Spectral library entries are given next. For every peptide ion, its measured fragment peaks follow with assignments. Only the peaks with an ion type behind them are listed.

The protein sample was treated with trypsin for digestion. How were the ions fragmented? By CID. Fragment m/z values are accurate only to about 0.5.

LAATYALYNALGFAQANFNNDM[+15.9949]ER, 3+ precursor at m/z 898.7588
m/z 1219.99; intensity 233; annotation y21++
m/z 1169.41; intensity 318; annotation y20++
m/z 1166.16; intensity 232; annotation b11+ 13C
m/z 1165.26; intensity 336; annotation b11+
m/z 1126.11; intensity 268; annotation y9+
m/z 1087.71; intensity 415; annotation y19++
m/z 1056.12; intensity 353; annotation y8+ 13C
m/z 1055.07; intensity 442; annotation y8+
m/z 1052.25; intensity 449; annotation b10+ or y18++
m/z 995.74; intensity 999; annotation y17++
m/z 950.78; intensity 563; annotation b18++
m/z 941.07; intensity 297; annotation y7+
m/z 914.32; intensity 533; annotation y16++
m/z 877.18; intensity 298; annotation b17++
m/z 867.36; intensity 705; annotation b8+
m/z 857.08; intensity 391; annotation y15++
m/z 849.19; intensity 283; annotation b8-H2O+
m/z 821.75; intensity 485; annotation y14++
m/z 820.17; intensity 619; annotation b16++
m/z 794.10; intensity 528; annotation y6+
m/z 765.30; intensity 802; annotation y13++
m/z 736.95; intensity 417; annotation y12++
m/z 720.86; intensity 302; annotation b14++
m/z 704.11; intensity 392; annotation b7+
m/z 566.13; intensity 279; annotation y4+
How sure: 0.99

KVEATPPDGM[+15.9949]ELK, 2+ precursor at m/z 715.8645
m/z 1074.19; intensity 190; annotation y10+
m/z 1003.20; intensity 179; annotation y9+
m/z 903.15; intensity 741; annotation y8+ 13C
m/z 902.11; intensity 999; annotation y8+
m/z 885.22; intensity 469; annotation y8-NH3+
m/z 839.16; intensity 330; annotation b8+ 13C
m/z 838.09; intensity 486; annotation b8+
m/z 593.97; intensity 199; annotation y5+ 13C
m/z 593.06; intensity 482; annotation y5+
m/z 529.09; intensity 510; annotation b5+
m/z 511.14; intensity 356; annotation b5-H2O+
m/z 501.11; intensity 310; annotation a5+
How sure: 0.99